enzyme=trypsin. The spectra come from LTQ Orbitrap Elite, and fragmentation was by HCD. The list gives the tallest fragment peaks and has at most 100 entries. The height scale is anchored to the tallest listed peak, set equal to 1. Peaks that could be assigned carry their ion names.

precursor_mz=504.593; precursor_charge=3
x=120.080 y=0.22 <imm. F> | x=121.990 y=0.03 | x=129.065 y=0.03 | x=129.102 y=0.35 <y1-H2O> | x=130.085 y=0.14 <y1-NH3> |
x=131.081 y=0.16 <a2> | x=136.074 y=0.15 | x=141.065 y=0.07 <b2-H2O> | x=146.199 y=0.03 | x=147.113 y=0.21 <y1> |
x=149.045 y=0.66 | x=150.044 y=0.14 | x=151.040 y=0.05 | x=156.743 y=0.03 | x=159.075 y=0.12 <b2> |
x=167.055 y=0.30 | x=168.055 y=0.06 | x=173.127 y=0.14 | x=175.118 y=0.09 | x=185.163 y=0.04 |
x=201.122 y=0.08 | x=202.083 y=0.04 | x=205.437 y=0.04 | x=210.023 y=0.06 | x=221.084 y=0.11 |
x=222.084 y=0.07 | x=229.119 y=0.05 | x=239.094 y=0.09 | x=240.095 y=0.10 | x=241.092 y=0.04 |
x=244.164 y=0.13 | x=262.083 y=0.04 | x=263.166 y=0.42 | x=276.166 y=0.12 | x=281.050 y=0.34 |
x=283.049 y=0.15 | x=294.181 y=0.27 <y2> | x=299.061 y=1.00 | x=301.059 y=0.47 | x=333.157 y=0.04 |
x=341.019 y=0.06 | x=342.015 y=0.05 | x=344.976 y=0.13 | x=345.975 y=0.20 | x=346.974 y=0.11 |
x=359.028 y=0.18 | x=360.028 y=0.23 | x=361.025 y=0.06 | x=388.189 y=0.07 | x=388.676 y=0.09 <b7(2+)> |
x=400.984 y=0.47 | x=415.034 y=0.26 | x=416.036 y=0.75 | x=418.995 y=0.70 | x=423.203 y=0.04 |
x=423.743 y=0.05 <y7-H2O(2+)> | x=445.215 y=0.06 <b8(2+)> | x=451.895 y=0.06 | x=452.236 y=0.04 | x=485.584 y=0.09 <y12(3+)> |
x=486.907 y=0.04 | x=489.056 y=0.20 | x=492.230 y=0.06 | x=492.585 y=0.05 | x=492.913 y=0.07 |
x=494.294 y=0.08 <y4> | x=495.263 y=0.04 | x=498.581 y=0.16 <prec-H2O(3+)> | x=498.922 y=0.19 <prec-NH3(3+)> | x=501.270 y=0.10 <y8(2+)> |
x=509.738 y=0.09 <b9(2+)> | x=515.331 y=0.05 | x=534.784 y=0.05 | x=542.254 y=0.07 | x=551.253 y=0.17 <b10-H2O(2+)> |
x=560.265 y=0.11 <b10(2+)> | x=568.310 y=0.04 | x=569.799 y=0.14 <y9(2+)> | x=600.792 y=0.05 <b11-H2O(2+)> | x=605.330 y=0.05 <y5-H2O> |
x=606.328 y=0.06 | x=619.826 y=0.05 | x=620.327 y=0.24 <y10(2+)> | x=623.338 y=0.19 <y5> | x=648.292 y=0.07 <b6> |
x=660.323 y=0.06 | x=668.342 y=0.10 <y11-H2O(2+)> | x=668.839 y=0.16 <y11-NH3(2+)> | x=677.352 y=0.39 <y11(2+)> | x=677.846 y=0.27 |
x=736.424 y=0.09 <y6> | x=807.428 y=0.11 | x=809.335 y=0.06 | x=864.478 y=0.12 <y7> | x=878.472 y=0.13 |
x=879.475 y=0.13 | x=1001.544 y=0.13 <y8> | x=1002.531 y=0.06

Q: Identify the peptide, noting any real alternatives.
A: GTNTHHQIETVFK
Assignment confidence: probable